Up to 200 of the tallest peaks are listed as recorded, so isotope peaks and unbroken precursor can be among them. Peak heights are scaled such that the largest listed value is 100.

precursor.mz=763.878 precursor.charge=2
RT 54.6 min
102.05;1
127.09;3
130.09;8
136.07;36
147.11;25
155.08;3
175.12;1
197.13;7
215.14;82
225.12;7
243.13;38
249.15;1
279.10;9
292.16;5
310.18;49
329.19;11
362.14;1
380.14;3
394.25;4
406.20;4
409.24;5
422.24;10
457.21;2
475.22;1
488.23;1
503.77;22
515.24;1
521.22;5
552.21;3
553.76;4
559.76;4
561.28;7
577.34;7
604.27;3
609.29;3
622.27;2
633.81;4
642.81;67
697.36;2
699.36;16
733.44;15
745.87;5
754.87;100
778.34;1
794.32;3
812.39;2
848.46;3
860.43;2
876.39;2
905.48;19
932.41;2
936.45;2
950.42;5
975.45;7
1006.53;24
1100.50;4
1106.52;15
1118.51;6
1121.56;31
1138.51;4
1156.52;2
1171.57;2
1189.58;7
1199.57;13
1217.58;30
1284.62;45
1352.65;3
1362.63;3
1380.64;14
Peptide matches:
#1 EIYDTGDRPAVYK, probability 99%
Modified residues: none
Molecular formula: C68H103N17O23
Matched intensity: 88%
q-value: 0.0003
Protein match: F-BAR domain-containing protein (HPBE_LOCUS9834, A0A3P7ZEG5)
Taxon: Heligmosomoides polygyrus
Observed mass: 1525.741 Da
Stretches of unproven order: P9-A10
Matched peaks:
102.05 → a1
130.09 → y1-NH3
136.07 → Imm-Y
147.11 → y1
215.14 → a2
225.12 → b2-H2O
243.13 → b2
279.10 → internal YD
292.16 → y2-H2O
310.18 → y2
380.14 → internal YDT
406.20 → b3
409.24 → y3
503.77 → y9++
515.24 → b9-H2O++
521.22 → b4
559.76 → b10++
561.28 → y10++
577.34 → y5
604.27 → b5-H2O
609.29 → b11++
622.27 → b5
633.81 → y11-H2O++
642.81 → y11++
699.36 → y12++
733.44 → y6
754.87 → parent-H2O++
794.32 → b7
848.46 → y7
905.48 → y8
932.41 → b8-H2O
950.42 → b8
1006.53 → y9
1100.50 → b10-H2O
1118.51 → b10
1121.56 → y10
1189.58 → a11
1199.57 → b11-H2O
1217.58 → b11
1284.62 → y11
1352.65 → a12
1362.63 → b12-H2O
1380.64 → b12

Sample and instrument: The sample comes from Heligmosomoides polygyrus bakeri. Sample conditions: material: excretory-secretory products; time: L4 stage (6 days post infection). Enzymatic digestion was performed using trypsin. The instrument used was LTQ Orbitrap Elite.